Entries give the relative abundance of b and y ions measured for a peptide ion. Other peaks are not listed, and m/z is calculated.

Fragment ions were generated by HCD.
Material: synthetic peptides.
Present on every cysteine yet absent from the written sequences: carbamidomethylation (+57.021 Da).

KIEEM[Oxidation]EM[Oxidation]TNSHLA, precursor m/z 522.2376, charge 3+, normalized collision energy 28
203.139  17 <y2>
242.186  13 <b2>
321.664  8 <y6²⁺>
324.157  19 <b5²⁺>
340.198  13 <y3>
371.229  27 <b3>
388.678  28 <b6²⁺>
395.182  15 <y7²⁺>
427.230  30 <y4>
459.703  5 <y8²⁺>
462.196  46 <b7²⁺>
500.271  32 <b4>
512.720  10 <b8²⁺>
533.221  12 <y9²⁺>
541.273  56 <y5>
597.742  4 <y10²⁺>
613.257  4 <b10²⁺>
642.321  100 <y6>
647.307  29 <b5>
662.263  3 <y11²⁺>
681.787  12 <b11²⁺>
718.805  4 <y12²⁺>
738.329  4 <b12²⁺>
776.349  56 <b6>
789.356  23 <y7>
918.399  7 <y8>
923.385  8 <b7>
1024.433  3 <b8>

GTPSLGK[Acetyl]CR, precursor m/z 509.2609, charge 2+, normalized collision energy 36
159.076  8 <b2>
175.119  15 <y1>
335.150  6 <y2>
338.184  3 <y5²⁺>
430.226  32 <y7²⁺>
505.255  6 <y3>
562.277  69 <y4>
675.361  63 <y5>
762.393  100 <y6>
859.445  39 <y7>

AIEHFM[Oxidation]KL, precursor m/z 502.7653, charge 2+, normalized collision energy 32
132.102  43 <y1>
185.128  100 <b2>
260.197  58 <y2>
346.183  44 <y5²⁺>
407.232  33 <y3>
410.705  52 <y6²⁺>
437.218  12 <b7²⁺>
451.230  40 <b4>
467.247  33 <y7²⁺>
554.301  59 <y4>
598.298  52 <b5>
691.360  75 <y5>
745.334  44 <b6>
820.402  77 <y6>
873.429  17 <b7>

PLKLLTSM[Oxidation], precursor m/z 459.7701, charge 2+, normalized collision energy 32
166.053  100 <y1>
211.144  21 <b2>
253.085  64 <y2>
333.731  2 <b6²⁺>
339.239  24 <b3>
354.133  19 <y3>
377.247  2 <b7²⁺>
452.323  25 <b4>
467.217  7 <y4>
565.407  15 <b5>
580.301  5 <y5>
666.455  12 <b6>
708.396  32 <y6>
753.487  6 <b7>
821.480  28 <y7>

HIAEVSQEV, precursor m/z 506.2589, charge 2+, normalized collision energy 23
118.086  69 <y1>
247.129  31 <y2>
251.150  25 <b2>
275.653  15 <b5²⁺>
319.169  12 <b6²⁺>
447.719  35 <b8²⁺>
451.230  26 <b4>
462.219  12 <y4>
550.298  86 <b5>
637.330  55 <b6>
765.389  100 <b7>
894.432  86 <b8>

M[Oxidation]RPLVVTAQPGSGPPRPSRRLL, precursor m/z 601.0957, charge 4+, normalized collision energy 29
132.102  4 <y1>
307.178  2 <b5²⁺>
356.712  4 <b6²⁺>
407.236  10 <b7²⁺>
442.755  2 <b8²⁺>
463.941  24 <y13³⁺>
506.784  2 <b9²⁺>
514.281  4 <b4>
530.306  2 <y15³⁺>
546.343  2 <y9²⁺>
563.988  3 <y16³⁺>
574.854  2 <y10²⁺>
613.349  17 <b5>
618.370  3 <y11²⁺>
646.881  7 <y12²⁺>
695.407  100 <y13²⁺>
712.417  13 <b6>
759.437  12 <y14²⁺>
794.955  8 <y15²⁺>
813.465  6 <b7>
845.479  8 <y16²⁺>
884.502  9 <b8>
1012.561  6 <b9>

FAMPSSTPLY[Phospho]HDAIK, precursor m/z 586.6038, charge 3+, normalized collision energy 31
147.113  24 <y1>
219.113  90 <b2>
260.197  9 <y2>
331.234  10 <y3>
350.153  6 <b3>
446.261  11 <y4>
470.220  32 <y7²⁺>
518.747  40 <y8²⁺>
569.271  9 <y9²⁺>
583.320  10 <y5>
612.787  9 <y10²⁺>
656.303  16 <y11²⁺>
704.829  100 <y12²⁺>
770.349  21 <y13²⁺>
826.349  12 <y6>
939.434  5 <y7>
1036.486  64 <y8>
1137.534  8 <y9>
1224.566  7 <y10>
1311.598  9 <y11>